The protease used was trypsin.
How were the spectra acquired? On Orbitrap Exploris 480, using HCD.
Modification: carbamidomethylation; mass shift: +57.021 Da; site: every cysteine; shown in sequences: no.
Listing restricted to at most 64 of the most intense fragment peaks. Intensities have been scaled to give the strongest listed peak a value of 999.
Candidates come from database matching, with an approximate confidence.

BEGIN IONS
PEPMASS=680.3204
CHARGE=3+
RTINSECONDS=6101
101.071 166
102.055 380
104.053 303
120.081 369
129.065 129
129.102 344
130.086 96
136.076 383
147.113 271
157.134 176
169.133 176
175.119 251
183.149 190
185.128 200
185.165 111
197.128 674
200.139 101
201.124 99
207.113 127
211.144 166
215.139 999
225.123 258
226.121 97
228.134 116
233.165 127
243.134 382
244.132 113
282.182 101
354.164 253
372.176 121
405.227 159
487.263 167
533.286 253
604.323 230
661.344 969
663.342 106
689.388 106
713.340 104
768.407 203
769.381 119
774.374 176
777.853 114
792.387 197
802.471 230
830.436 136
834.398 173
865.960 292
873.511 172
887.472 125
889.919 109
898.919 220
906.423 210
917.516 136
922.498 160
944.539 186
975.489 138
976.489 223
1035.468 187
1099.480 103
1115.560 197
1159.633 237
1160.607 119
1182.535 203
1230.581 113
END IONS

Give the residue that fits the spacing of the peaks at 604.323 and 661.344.
Measured gap 57.021 versus residue mass 57.021: a match to glycine (G).

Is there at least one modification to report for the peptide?
Nope.

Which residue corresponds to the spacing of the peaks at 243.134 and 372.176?
Subtraction gives 129.042, which matches the residue mass of glutamate (E) (129.043).

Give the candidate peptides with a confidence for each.
EIELEDKFENMGAQMVR (confidence 99%)

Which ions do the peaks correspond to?
175.119 → y1
405.227 → y3
533.286 → y4
604.323 → y5
661.344 → y6
792.387 → y7
906.423 → y8
1035.468 → y9
1182.535 → y10
713.340 → y12^2
777.853 → y13^2
834.398 → y14^2
898.919 → y15^2
243.134 → b2
372.176 → b3
889.919 → y15-18^2
225.123 → b2-18
354.164 → b3-18
102.055 → a1
215.139 → a2
129.065 → int. GA
101.071 → imm. Q
104.053 → imm. M
120.081 → imm. F
Further peaks fit a co-eluting peptide: VPLAGCGILGSAAALDKDIAK/3 at m/z 680.71, with y1 147.113, b2 197.128, b8 768.407, y7 802.471, y9 944.539, y12 1159.633